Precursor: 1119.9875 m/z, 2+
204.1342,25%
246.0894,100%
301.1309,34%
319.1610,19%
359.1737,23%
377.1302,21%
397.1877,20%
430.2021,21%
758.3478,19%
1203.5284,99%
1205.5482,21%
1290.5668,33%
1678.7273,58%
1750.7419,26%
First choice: MGGMLAGTTESPGEYFYQDGK
ID confidence: 90%
Runners-up: none
Mods: none; Intensity explained: 73%; Backbone bonds with an ion: 7 of 20; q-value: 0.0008; Peptide ends: one end was not made by the enzyme; Residues whose order the peaks leave open: M1-G3, L5-A6, G7-E10, P12-Q18, G20-K21
Peak assignments:
* 204.1342 = y2
* 246.0894 = b3
* 319.1610 = y3
* 359.1737 = int. GGML
* 377.1302 = b4
* 1203.5284 = y10
* 1290.5668 = y11
* 1678.7273 = y15

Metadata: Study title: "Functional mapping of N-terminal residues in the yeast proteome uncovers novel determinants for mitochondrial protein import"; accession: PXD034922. The sample was taken from Saccharomyces cerevisiae. Experimental condition: strain: BY4741; material: cells; genotype: ARD1-protein A tagged; treatment: bait Ard1p (NatA); extract: IgG affinity purification of translating ribosomes (sel-TRAP). The protease used was trypsin. Fragment spectra were generated by HCD and measured on Q Exactive.